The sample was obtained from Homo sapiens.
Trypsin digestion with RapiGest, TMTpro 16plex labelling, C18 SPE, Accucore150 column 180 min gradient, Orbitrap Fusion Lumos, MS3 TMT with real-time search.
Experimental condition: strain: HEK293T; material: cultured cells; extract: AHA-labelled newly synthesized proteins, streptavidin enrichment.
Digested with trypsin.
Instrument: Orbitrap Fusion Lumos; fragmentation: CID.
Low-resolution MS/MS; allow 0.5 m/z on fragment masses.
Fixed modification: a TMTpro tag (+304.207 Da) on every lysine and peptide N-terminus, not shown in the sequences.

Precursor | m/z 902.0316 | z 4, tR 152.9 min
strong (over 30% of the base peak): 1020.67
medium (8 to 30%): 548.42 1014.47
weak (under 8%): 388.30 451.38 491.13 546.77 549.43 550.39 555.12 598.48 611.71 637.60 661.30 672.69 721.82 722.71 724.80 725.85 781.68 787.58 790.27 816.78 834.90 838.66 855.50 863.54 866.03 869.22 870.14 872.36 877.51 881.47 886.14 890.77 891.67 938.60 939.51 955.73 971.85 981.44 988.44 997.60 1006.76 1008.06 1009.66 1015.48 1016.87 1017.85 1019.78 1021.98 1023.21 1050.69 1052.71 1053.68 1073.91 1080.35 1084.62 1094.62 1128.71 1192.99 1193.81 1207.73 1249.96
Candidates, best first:
- ISEPEADVESVLGVSNLLQVLQKPK - fairly high
Matched intensity: 14%
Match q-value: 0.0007
Organism: Homo sapiens
Observed mass: 3604.097 Da
Marked peaks:
* 451.38 = y1
* 548.42 = y2
* 549.43 = y2 13C
* 781.68 = y8++
* 1016.87 = y13++